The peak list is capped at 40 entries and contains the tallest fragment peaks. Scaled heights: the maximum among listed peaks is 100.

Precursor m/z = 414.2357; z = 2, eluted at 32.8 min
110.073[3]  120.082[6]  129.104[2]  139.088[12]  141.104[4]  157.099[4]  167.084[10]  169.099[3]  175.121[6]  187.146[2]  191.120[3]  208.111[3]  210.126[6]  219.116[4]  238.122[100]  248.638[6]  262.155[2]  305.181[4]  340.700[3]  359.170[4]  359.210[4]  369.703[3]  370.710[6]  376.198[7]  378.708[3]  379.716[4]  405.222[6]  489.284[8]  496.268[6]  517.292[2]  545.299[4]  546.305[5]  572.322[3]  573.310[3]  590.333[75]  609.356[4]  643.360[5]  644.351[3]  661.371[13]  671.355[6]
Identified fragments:
y1 +R	175.121
y3 +SP	359.210
y4 +H	496.268
y4 2+	248.638
y5 +L	609.356
y5 2+	305.181
y6 2+ +A	340.700
b2 +FA	219.116
a2	191.120
H immonium	110.073
F immonium	120.082
Peptide: FALHSPR [likely]
Measured neutral mass: 826.457 Da

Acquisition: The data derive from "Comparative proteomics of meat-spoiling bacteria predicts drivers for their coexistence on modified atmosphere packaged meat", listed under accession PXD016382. Recorded for this sample: material: bacterial cells; medium: meat simulation medium; time: exponential growth phase. Enzymatic digestion was performed using trypsin. Tandem mass spectra were obtained on Q Exactive HF-X by means of HCD fragmentation.